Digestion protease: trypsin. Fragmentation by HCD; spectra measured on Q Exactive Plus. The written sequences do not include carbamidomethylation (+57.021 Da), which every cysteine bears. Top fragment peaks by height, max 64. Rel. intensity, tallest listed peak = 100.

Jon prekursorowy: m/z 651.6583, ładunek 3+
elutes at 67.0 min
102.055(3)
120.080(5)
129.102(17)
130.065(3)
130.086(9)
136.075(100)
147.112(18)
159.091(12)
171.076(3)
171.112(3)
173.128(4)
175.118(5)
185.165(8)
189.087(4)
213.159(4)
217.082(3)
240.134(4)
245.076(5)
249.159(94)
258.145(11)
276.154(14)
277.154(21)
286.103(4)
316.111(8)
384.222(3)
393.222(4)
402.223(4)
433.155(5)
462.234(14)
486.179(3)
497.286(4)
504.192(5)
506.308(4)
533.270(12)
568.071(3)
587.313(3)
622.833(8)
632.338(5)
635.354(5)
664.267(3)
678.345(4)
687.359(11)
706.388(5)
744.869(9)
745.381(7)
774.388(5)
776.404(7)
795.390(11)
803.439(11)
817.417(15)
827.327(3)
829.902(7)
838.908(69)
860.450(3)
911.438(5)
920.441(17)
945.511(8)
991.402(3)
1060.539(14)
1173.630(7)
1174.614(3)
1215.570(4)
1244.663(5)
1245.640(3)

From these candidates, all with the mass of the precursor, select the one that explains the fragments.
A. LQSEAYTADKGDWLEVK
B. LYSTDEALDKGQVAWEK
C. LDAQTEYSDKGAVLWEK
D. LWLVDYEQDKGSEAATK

The answer is B.

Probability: 0.99
Peak assignments: Y immonium at 136.075; a2 at 249.159; y15(2+) at 838.908; b2 at 277.154; y1 at 147.112; y1-H2O at 129.102; y16(2+) at 920.441; y7 at 817.417; y2 at 276.154; y9 at 1060.539; y3 at 462.234; y4 at 533.270; W immonium at 159.091; y2-H2O at 258.145; y14(2+) at 795.390; y12(2+) at 687.359; y1-NH3 at 130.086; y13(2+) at 744.869; y11(2+) at 622.833; y8 at 945.511; int(DEA) at 316.111; y10 at 1173.630; y15-H2O(2+) at 829.902; y16-H2O(2+) at 911.438; y11 at 1244.663; int(STDE) at 433.155; y5 at 632.338; int(DE) at 245.076; y12-H2O(2+) at 678.345; int(ST) at 189.087; E immonium at 102.055; y10(2+) at 587.313; int(ST-H2O) at 171.076; int(VA) at 171.112
Likely interfering peptide: ESDNHVYM[Oxidation]TGPAEIAFR, charge 3, m/z 651.63; its peaks: y1 at 175.118; b2 at 217.082; y3 at 393.222; y4 at 506.308; y5 at 635.354; y6 at 706.388; y7 at 803.439